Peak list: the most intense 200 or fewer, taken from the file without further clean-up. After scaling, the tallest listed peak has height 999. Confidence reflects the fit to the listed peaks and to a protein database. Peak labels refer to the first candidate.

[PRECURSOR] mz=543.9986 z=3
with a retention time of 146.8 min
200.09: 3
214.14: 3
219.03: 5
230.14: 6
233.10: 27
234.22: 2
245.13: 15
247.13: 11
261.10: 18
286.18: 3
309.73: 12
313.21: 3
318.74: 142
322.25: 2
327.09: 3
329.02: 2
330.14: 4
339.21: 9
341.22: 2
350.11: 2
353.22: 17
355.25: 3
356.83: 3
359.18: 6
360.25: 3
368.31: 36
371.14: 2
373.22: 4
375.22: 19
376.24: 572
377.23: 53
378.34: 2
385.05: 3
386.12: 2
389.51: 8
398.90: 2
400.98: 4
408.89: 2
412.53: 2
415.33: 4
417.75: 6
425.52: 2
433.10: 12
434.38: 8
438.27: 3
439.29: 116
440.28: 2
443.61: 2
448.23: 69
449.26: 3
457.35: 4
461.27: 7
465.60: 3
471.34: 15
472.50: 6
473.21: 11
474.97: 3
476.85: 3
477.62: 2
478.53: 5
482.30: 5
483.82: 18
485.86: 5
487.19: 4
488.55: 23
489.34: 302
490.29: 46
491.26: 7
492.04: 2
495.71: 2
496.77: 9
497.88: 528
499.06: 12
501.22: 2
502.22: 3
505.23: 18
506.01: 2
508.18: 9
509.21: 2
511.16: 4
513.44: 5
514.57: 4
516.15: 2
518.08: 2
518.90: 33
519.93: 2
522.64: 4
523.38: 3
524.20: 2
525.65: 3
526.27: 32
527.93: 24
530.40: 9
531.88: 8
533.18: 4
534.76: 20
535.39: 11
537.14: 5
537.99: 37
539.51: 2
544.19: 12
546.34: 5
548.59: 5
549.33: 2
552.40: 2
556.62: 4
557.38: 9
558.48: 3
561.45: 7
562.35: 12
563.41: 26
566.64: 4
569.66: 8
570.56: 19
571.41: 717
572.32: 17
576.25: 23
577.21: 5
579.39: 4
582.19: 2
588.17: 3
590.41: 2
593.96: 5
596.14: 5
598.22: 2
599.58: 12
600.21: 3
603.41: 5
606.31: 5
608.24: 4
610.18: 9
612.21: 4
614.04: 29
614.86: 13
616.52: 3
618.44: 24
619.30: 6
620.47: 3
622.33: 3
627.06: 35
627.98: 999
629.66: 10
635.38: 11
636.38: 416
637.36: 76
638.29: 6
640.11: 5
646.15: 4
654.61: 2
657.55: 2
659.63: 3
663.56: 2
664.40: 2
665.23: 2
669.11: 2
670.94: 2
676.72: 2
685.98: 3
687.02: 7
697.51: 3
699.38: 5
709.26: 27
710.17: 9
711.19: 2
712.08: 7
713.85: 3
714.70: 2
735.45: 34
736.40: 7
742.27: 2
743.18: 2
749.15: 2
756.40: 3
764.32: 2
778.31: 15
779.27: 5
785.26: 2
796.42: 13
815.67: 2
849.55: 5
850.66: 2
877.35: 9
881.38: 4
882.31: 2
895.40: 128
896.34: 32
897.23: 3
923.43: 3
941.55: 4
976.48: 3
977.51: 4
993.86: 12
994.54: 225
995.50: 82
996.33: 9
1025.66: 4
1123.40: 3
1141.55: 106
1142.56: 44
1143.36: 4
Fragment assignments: 318.74 is y3++, 368.31 is y4++, 376.24 is y1, 377.23 is y1 13C, 439.29 is b9-H2O++, 448.23 is b9++, 489.34 is y2, 490.29 is y2 13C, 497.88 is b10++, 537.99 is precursor-H2O+++, 571.41 is b11++, 618.44 is y3-H2O, 619.30 is y3-H2O 13C, 627.98 is b12++, 636.38 is y3, 637.36 is y3 13C, 709.26 is b7, 710.17 is b7 13C, 735.45 is y4, 736.40 is y4 13C, 895.40 is b9, 896.34 is b9 13C, 994.54 is b10, 995.50 is b10 13C, 1141.55 is b11, 1142.56 is b11 13C
Putative peptide: IPGDQVVSVVFIK[TMT6plex]
P(correct): 99%
Elemental formula: C74[13C]4H129N16[15N]O20
Monoisotopic mass: 1628.9704 Da
Precursor error: +2.2 ppm
Backbone bonds with an ion: 5 of 12
Source protein: Basement membrane-specific heparan sulfate proteoglycan core protein (HSPG2, P98160)
Residues: 126-138
Species: Homo sapiens
Precursor neutral mass: 1628.974 Da
Residues whose order the peaks leave open: I1-V7, S8-V9

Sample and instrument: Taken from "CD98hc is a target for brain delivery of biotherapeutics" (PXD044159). Sampled organism(s): Homo sapiens. Enzyme: trypsin. The mass spectrometer used was Orbitrap Fusion, with CID as the fragmentation method. Fragment masses are of low resolution, good to about 0.5 m/z.